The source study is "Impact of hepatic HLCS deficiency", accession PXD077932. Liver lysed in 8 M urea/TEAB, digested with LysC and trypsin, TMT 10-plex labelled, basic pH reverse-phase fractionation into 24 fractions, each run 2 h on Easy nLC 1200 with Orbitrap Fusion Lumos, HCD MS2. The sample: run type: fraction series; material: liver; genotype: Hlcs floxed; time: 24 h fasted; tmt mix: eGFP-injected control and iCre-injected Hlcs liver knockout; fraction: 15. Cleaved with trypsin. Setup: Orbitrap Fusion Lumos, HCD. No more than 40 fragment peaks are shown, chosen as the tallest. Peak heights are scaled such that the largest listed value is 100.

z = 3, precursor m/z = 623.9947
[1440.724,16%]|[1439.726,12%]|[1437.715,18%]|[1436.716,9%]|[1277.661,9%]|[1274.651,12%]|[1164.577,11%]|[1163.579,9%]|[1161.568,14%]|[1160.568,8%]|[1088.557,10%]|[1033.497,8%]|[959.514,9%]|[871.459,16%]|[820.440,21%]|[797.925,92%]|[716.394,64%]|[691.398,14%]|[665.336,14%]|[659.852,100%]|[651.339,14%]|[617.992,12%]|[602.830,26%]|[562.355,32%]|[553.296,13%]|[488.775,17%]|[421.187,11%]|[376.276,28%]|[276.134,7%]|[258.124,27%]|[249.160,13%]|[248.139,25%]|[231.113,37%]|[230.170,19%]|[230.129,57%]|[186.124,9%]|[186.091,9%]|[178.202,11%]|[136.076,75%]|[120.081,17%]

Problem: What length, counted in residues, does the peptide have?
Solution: Peptide length = 12 residues.

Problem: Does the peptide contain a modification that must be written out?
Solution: Yes: a TMT 6/10/11-plex tag on K12.

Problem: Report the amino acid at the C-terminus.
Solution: K (lysine).

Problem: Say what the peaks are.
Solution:
y1 +K[TMT6plex]: 376.276
y2 +W: 562.355
y3 +E: 691.398
y4 +E: 820.440
y5^2+ +R: 488.775
y6^2+ +E: 553.296
y7^2+ +V: 602.830
y8^2+ +N: 659.852
y9^2+ +I: 716.394
y10^2+ +Y: 797.925
y11^2+ +F: 871.459
b2 +QF: 276.134
y5-17: 959.514
y6-17: 1088.557
y8-17^2+: 651.339
b2-18: 258.124
b3-18: 421.187
b9-18: 1161.568
a2: 248.139
p-18^3+: 617.992
imm F: 120.081
imm Y: 136.076
intact tag: 230.170

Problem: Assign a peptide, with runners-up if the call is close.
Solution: QFYINVEREEWK[TMT6plex] (confidence 0.99)

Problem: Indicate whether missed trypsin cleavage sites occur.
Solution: 1 (after R8).